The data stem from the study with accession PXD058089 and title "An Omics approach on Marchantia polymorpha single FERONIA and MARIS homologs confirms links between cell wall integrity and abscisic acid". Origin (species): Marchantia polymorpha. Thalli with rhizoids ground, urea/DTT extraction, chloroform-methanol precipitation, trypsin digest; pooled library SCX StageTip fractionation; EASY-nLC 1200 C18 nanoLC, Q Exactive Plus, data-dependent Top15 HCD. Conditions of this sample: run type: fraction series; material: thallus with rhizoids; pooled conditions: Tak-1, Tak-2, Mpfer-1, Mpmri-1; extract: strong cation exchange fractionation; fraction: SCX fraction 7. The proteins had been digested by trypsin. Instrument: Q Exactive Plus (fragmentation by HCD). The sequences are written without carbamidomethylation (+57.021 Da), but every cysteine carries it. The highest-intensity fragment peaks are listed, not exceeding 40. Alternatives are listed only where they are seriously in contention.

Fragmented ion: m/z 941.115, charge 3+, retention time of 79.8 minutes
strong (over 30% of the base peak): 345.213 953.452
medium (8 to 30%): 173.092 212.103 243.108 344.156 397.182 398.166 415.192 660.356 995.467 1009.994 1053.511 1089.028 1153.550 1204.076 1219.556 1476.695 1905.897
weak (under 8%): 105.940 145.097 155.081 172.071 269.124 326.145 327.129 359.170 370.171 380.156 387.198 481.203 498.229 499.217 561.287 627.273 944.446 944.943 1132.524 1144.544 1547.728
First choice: ATNGATEASLPNFAGSLSHGYDVSEPTK (0.99)
Mods: none
Chemical formula: C121H185N33O45
Calculated mass: 2820.3202 Da
Explained intensity: 94%
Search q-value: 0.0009
Protein's organism: Marchantia polymorpha
Peptide ends: one end was not made by the enzyme
Interpreted peaks: 345.213 (y3); 561.287 (y5); 660.356 (y6); 995.467 (y9); 1132.524 (y10); 1219.556 (y11); 1476.695 (y14); 1547.728 (y15); 1905.897 (y18); 953.452 (y18^2); 1009.994 (y19^2); 1053.511 (y20^2); 1089.028 (y21^2); 1153.550 (y22^2); 1204.076 (y23^2); 173.092 (b2); 344.156 (b4); 415.192 (b5); 944.446 (y18-H2O^2); 944.943 (y18-NH3^2); 1144.544 (y22-H2O^2); 155.081 (b2-H2O); 269.124 (b3-H2O); 326.145 (b4-H2O); 327.129 (b4-NH3); 397.182 (b5-H2O); 398.166 (b5-NH3); 499.217 (b6-NH3); 627.273 (b7-H2O); 145.097 (a2); 387.198 (a5); 172.071 (NG internal); 212.103 (PN internal); 243.108 (NGA internal); 359.170 (PNF internal)